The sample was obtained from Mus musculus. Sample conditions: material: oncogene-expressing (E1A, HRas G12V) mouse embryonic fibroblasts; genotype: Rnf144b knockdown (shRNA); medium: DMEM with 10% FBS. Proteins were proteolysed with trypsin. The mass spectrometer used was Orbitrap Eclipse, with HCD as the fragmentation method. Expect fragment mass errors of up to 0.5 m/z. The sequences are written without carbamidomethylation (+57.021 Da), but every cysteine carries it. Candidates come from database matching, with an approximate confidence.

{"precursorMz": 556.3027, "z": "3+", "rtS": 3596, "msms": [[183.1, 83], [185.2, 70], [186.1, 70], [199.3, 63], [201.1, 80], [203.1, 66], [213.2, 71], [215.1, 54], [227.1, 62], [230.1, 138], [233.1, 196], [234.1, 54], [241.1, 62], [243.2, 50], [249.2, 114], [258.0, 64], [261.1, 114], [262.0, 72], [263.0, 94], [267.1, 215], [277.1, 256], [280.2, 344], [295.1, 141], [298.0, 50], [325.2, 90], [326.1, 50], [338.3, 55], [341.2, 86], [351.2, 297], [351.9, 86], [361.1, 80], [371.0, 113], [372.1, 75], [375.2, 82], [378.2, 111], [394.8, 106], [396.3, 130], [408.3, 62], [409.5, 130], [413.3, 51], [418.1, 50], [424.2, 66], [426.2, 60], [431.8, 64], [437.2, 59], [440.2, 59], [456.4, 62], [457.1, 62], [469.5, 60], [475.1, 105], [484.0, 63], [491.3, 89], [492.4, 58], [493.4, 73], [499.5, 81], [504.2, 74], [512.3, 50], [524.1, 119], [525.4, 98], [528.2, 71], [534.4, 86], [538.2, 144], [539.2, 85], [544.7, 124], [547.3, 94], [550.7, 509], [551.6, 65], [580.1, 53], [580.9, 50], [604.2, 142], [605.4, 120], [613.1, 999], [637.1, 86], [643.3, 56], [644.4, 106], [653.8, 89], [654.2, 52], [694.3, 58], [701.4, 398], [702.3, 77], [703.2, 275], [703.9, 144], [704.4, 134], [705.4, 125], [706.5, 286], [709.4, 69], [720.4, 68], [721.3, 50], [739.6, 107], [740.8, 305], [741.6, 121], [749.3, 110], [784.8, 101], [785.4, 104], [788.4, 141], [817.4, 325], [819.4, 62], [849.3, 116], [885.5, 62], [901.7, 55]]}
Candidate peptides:
* WAGKPPELSPLICAK (prob. 0.99)
Chemical formula: C77H123N19O20S
Error: -3.0 ppm
Matched intensity: 27%
Species: Mus musculus
Neutral mass: 1665.886 Da
Order not shown by the fragments: G3-K4, P5-E7, C13-K15
Identified fragments: 230.1: a(2), 258.0: b(2), 361.1: y(3)-NH3, 378.2: y(3), 394.8: y(7)^2, 491.3: y(4), 550.7: parent-H2O^3, 604.2: y(5), 613.1: y(11)^2, 701.4: y(6), 702.3: y(6) iso1, 740.8: y(14)^2, 788.4: y(7), 901.7: y(8)